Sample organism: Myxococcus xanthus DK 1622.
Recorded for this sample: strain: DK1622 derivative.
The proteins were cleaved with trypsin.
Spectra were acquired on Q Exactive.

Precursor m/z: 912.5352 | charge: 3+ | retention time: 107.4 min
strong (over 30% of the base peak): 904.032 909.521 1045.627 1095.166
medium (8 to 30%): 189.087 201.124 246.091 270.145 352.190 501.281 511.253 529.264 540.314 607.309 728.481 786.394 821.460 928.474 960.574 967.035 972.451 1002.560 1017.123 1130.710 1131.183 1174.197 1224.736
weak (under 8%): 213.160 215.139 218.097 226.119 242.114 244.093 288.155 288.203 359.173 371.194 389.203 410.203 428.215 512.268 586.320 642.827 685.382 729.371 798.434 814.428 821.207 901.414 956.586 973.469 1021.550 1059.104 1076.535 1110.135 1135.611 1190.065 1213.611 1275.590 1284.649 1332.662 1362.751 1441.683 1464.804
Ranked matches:
1. TSVTSAVGLLPARLQGLDIDALLKGAR | high, 90%
Formula: C120H211N35O37
Explained intensity: 47%
Bonds covered: 10 of 26
Measured neutral mass: 2734.584 Da
Order not shown by the fragments: T1-S2, S5-A6, P11-D18, I19-D20, A21-R27
Explained peaks: y7+ 728.481, y9+ 956.586, y17++ 904.032, y18++ 960.574, y19++ 1017.123, y20++ 1045.627, y21++ 1095.166, y23++ 1174.197, y24++ 1224.736, b2+ 189.087, b3+ 288.155, b4+ 389.203, b3-H2O+ 270.145, b4-H2O+ 371.194, b6-H2O+ 529.264, b9-H2O+ 798.434, int. VT 201.124